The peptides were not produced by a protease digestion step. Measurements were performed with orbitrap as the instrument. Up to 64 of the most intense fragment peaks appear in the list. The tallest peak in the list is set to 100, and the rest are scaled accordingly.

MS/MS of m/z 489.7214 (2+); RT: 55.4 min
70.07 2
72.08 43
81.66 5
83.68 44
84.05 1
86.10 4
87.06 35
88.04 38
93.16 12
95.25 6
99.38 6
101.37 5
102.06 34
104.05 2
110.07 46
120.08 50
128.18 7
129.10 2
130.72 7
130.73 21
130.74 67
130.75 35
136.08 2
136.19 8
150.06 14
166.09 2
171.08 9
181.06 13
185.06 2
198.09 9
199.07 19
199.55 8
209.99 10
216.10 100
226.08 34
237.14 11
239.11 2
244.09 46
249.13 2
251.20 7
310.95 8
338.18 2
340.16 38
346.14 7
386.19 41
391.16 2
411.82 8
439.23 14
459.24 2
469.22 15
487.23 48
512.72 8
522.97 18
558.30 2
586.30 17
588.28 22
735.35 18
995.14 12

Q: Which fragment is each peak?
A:
150.06,y1
249.13,y2
386.19,y3
487.23,y4
588.28,y5
735.35,y6
244.09,b2
391.16,b3
469.22,y4-H2O
226.08,b2-H2O
87.06,a1
216.10,a2
237.14,internal HV
239.11,internal TH
338.18,internal THV
340.16,internal TTH
439.23,internal TTHV
72.08,imm. V
84.05,imm. E-H2O
102.06,imm. E
104.05,imm. M
110.07,imm. H
120.08,imm. F

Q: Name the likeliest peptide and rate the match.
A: NEFTTHVM (confidence 0.99)